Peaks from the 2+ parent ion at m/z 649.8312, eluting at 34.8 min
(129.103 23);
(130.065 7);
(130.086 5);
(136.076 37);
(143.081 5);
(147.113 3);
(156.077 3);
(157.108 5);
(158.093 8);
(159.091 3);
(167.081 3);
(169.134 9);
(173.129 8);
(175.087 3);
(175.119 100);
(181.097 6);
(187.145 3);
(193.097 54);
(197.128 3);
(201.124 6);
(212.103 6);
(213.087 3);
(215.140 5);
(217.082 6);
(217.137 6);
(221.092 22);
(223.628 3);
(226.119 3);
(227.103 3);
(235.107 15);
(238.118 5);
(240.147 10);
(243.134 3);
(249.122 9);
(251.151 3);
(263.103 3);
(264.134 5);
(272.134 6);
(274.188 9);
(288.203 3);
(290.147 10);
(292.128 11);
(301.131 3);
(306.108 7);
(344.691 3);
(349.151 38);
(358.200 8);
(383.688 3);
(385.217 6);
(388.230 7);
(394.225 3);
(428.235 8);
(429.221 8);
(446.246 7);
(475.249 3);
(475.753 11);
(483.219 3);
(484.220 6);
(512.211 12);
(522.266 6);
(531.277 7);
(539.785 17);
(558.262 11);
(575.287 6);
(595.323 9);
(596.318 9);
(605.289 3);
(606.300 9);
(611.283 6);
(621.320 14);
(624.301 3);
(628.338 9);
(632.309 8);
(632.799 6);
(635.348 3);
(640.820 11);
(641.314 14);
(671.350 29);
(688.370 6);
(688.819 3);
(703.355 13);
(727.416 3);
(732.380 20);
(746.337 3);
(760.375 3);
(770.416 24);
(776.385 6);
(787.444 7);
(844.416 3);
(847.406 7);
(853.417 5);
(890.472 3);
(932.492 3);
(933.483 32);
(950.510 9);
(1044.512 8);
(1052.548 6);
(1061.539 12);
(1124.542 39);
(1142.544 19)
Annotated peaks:
175.119	y1
290.147	y2
446.246	y3
575.287	y4
688.370	y5
344.691	y5(2+)
787.444	y6
394.225	y6(2+)
950.510	y7
475.753	y7(2+)
539.785	y8(2+)
621.320	y9(2+)
221.092	b2
349.151	b3
512.211	b4
611.283	b5
853.417	b7
1124.542	b9
157.108	y1-H2O
158.093	y1-NH3
272.134	y2-H2O
428.235	y3-H2O
429.221	y3-NH3
558.262	y4-NH3
671.350	y5-NH3
770.416	y6-NH3
385.217	y6-H2O(2+)
932.492	y7-H2O
933.483	y7-NH3
1061.539	y8-NH3
531.277	y8-NH3(2+)
193.097	a2
484.220	a4
640.820	parent-H2O(2+)
641.314	parent-NH3(2+)
215.140	LE-CO internal
243.134	LE internal
264.134	YQ-CO internal
292.128	YQ internal
136.076	Y immonium
Peptide: GYQYVLERDR
ID confidence: 0.99
Lower-ranked matches: none close
Mods: none | Elemental formula: C57H87N17O18 | Bonds covered: 9 of 9 | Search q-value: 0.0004 | Protein: Beta-crystallin A2 (CRYBA2, P53672) | Location: 160-169 | Organism: Homo sapiens | Observed mass: 1297.648 Da | Order taken from the database: none

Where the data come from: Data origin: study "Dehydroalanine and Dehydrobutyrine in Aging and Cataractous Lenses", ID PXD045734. Sample from Homo sapiens. The sample: material: lens fiber cells; extract: urea-insoluble fraction; lens region: inner nucleus. Digested with trypsin. Acquired on Q Exactive with HCD.